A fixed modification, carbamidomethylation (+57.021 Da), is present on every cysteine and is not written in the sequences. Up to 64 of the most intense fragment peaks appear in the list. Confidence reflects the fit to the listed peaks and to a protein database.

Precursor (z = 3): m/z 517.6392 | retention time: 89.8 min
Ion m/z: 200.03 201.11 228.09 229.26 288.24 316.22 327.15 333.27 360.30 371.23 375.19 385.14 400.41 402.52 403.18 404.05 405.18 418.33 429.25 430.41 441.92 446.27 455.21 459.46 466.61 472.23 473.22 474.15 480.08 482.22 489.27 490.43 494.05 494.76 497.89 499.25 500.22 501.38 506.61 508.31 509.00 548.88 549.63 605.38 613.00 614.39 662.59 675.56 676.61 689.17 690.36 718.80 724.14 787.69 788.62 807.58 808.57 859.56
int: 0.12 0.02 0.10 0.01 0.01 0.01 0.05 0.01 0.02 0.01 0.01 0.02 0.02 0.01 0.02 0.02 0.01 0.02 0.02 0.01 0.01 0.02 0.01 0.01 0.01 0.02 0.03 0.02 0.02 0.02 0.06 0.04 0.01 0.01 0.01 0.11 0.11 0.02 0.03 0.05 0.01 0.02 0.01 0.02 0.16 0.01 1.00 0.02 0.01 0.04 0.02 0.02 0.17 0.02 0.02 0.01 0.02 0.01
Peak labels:
| m/z | ion |
|---|---|
| 200.03 | a2 |
| 228.09 | b2 |
| 327.15 | b3 |
| 499.25 | y8²⁺ |
| 548.88 | y9²⁺ |
| 613.00 | y10²⁺ |
| 662.59 | y11²⁺ |
| 689.17 | b12²⁺ |
Interpretation: NIVQVIQQLDKPR, probability 0.98
PTMs: none
Matched intensity: 58%
Backbone bonds with an ion: 5 of 12
Order not fixed by the main ion series: N1-I2, I6-P12

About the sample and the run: Sample: Myxococcus xanthus DK 1622. Recorded for this sample: strain: DK1622; material: colony cells from interaction zone; medium: CTT agar (1.5%); pairing: wild type with wild type (non-boundary); genotype: wild type. Proteolytic enzyme: trypsin. Mass spectrometer: LTQ Orbitrap Velos. Fragmentation method: CID. Fragment tolerance: 0.5 m/z.